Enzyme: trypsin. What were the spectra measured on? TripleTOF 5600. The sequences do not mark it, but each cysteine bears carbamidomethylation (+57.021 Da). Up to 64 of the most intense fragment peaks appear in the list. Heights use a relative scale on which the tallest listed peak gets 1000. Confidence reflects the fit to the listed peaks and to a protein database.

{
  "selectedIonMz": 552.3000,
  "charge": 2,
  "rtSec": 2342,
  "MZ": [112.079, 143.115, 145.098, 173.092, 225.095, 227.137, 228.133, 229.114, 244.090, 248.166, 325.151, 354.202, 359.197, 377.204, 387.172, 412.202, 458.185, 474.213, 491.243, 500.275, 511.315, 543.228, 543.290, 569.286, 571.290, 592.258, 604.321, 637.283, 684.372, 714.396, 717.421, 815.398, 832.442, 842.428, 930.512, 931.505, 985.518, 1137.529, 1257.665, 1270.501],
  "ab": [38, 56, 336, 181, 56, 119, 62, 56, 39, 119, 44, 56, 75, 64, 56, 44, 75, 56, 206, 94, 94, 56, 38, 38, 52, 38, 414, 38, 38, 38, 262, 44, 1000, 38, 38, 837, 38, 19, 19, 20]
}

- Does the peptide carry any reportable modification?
  No modifications to list.

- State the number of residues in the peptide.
  10 residues in total.

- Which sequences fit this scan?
  TAVDLINETK
Probability correct: 0.99

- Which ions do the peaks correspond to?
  [(145.10, "a2+"), (173.09, "b2+"), (228.13, "int IN"), (359.20, "y3-H2O+"), (377.20, "y3+"), (474.21, "y4-NH3+"), (491.24, "y4+"), (500.28, "b5+"), (543.29, "precursor-H2O++"), (604.32, "y5+"), (717.42, "y6+"), (815.40, "y7-NH3+"), (832.44, "y7+"), (931.51, "y8+"), (985.52, "y9-NH3+")]

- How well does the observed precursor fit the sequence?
  Calculated m/z 552.3008 implies an error of -1.4 ppm.

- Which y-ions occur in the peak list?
  y3, y4, y5, y6, y7 and y8.